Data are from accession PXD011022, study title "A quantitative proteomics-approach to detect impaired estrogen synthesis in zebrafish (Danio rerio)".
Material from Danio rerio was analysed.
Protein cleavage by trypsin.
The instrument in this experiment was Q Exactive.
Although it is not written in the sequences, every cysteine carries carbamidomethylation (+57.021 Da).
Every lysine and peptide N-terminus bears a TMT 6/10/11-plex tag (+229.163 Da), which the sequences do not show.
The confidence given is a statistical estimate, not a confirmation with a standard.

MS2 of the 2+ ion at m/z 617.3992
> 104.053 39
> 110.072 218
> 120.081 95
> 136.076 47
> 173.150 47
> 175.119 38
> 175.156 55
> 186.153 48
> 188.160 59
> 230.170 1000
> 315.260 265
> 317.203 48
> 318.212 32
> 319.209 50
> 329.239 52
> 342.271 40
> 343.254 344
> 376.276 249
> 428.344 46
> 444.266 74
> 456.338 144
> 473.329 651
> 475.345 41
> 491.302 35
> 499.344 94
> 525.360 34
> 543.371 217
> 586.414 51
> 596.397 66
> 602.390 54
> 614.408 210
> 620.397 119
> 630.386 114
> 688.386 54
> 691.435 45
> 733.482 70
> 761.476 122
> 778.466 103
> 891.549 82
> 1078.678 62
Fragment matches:
- 230.170: tag ion
- 473.329: y2
- 343.254: b1
- 315.260: a1
- 376.276: y1
- 543.371: b3
- 614.408: b4
- 456.338: b2
- 761.476: b5
- 620.397: y3
- 778.466: y5
- 120.081: imm F
- 891.549: y6
- 733.482: a5
- 596.397: b4-18
- 602.390: y3-18
- 586.414: a4
- 428.344: a2
- 691.435: y4
- 525.360: b3-18
Proposed peptides:
* IISAFPK (confident)
Formula: C54[13C]8H102N10[15N]2O13 | Matched intensity: 76% | Bond coverage: 6 of 6 | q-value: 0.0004 | Protein match: Ras-related protein Rab-36 (rab36, A0PJQ5) | Measured neutral mass: 1232.784 Da | Stretches of unproven order: none